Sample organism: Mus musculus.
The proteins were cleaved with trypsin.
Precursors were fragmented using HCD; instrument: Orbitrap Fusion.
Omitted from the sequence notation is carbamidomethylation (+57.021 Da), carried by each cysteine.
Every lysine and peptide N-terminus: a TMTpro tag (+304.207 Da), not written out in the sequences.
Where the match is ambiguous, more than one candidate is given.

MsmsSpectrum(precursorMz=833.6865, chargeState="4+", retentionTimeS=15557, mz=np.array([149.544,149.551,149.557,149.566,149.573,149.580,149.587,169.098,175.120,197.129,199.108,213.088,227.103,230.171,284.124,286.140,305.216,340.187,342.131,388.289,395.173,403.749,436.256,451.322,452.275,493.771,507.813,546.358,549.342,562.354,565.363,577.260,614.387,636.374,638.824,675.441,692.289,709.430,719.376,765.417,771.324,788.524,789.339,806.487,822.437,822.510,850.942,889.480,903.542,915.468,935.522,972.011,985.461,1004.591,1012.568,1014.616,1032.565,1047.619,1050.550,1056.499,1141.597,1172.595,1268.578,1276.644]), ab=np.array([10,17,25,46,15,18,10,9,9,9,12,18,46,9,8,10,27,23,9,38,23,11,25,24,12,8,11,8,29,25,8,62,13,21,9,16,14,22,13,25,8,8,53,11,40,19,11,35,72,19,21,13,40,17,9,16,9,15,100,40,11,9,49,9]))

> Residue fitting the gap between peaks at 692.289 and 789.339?
The separation is 97.050, consistent with proline (P) at residue mass 97.053.

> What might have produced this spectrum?
  MISEGLDPELLEKPDAPVPN(deam)GESER, firm

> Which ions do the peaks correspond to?
y1 175.120, y5 577.260, y6 692.289, y7 789.339, y7 2+ 395.173, y9 985.461, y10 1056.499, y12 1268.578, y13 2+ 850.942, y14 2+ 915.468, y15 2+ 972.011, y18 2+ 1141.597, b1 436.256, b2 549.342, b3 636.374, b4 765.417, b5 822.437, b6 935.522, b7 1050.550, b9 1276.644, y7-H2O 771.324, internal AP 169.098, internal PV 197.129, internal PE-CO 199.108, internal DP 213.088, internal PE 227.103, internal PDA 284.124, internal GLD 286.140, internal PEL 340.187, internal DPE 342.131, internal EK 562.354, internal LEK 675.441, internal LLEK 788.524, internal PELLEK 1014.616, tag ion 305.216

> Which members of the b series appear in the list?
b1, b2, b3, b4, b5, b6, b7 and b9.

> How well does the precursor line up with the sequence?
Theory gives m/z 833.6860; the error is then +0.6 ppm.

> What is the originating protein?
WASH complex subunit 3 (Washc3, Q9CR27), residues 156 to 180.